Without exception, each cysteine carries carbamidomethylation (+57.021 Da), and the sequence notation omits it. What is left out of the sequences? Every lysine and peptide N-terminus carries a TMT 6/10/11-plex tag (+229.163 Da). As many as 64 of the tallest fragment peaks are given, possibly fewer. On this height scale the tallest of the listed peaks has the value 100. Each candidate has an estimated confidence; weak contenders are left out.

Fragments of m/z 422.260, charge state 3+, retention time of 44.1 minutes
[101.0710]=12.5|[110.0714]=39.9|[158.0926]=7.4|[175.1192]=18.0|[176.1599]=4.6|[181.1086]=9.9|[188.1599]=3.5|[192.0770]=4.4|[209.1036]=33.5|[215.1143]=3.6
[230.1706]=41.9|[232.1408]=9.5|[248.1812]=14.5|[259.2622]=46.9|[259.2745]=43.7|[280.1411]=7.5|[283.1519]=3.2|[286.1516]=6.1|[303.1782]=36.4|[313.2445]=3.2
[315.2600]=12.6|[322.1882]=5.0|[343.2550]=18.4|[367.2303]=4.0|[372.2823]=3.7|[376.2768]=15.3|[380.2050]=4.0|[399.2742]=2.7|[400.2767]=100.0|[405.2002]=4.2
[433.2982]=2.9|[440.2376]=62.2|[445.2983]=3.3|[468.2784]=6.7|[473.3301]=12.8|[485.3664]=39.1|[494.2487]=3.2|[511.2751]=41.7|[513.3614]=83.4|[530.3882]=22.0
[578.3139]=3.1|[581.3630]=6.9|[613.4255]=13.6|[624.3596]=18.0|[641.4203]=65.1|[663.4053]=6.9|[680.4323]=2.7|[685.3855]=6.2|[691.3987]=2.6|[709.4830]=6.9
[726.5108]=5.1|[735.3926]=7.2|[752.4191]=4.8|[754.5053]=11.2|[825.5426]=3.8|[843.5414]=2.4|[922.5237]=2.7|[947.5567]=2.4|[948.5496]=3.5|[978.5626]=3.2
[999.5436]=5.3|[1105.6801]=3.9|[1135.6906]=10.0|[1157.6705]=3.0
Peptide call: IGIQLAHAGR, 99%
Modified residues: only the fixed ones
Chemical formula: C53[13C]4H98N17[15N]O14
Monoisotopic mass: 1263.7614 Da
From protein: NADPH dehydrogenase (namA, P54550)
Position in protein: 99-108
Protein's organism: Bacillus subtilis
Fragment assignments: 400.2767 b2 | 513.3614 b3 | 641.4203 b4 | 440.2376 y4 | 230.1706 intact tag | 511.2751 y5 | 110.0714 imm. H | 485.3664 a3 | 303.1782 y3 | 209.1036 AH internal | 343.2550 b1 | 175.1192 y1 | 624.3596 y6 | 613.4255 a4 | 315.2600 a1 | 101.0710 imm. Q | 754.5053 b5 | 181.1086 AH-CO internal | 232.1408 y2 | 280.1411 AHA internal | 158.0926 y1-NH3 | 735.3926 y7-NH3 | 286.1516 y3-NH3 | 726.5108 a5 | 322.1882 LAH internal | 752.4191 y7 | 825.5426 b6 | 372.2823 a2 | 215.1143 y2-NH3 | 494.2487 y5-NH3 | 922.5237 y9

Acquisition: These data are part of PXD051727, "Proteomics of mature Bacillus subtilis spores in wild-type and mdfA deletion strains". Origin (species): Bacillus subtilis PY79. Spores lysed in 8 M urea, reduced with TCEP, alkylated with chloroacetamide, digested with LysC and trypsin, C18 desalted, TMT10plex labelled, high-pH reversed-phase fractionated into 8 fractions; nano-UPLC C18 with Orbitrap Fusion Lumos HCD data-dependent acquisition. The sample: strain: PY79; material: mature spores; extract: high pH reversed-phase peptide fraction; fraction: 7. The peptides result from digestion with trypsin.